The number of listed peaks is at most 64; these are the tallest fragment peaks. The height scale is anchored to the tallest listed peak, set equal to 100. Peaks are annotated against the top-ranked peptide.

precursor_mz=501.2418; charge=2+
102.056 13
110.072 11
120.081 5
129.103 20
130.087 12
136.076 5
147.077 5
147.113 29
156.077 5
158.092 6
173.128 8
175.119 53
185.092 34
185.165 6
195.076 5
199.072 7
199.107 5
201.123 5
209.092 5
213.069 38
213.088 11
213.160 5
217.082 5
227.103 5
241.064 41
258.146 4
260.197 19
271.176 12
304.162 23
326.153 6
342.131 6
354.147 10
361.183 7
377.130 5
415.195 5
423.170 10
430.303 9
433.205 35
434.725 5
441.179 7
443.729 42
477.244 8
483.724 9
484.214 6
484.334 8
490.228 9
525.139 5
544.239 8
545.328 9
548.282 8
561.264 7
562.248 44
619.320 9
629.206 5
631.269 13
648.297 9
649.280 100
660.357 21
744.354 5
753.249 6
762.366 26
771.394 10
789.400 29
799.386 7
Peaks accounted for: y1 = 147.113, y2 = 260.197, y4 = 430.303, y5 = 545.328, y6 = 660.357, y7 = 789.400, y8^2 = 443.729, b2 = 213.088, b3 = 342.131, b6 = 629.206, y1-H2O = 129.103, y1-NH3 = 130.087, y7-H2O = 771.394, y8-H2O^2 = 434.725, b2-H2O = 195.076, a2 = 185.092, Imm-E = 102.056
Proposed sequence: DPEDDGILK (very high)
PTMs: none
Chemical formula: C42H68N10O18
Matched intensity: 31%
Cleavages seen: 8 of 8
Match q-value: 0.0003
Protein's organism: Gallus gallus

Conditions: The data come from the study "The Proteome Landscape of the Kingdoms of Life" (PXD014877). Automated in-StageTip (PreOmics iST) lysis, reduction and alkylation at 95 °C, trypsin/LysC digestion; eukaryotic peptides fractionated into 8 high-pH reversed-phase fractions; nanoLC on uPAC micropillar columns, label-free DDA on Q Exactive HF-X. Sample details: organism: Gallus gallus; fraction: high-pH fraction 7. Cleavage enzyme: trypsin. Peptide fragmentation: HCD.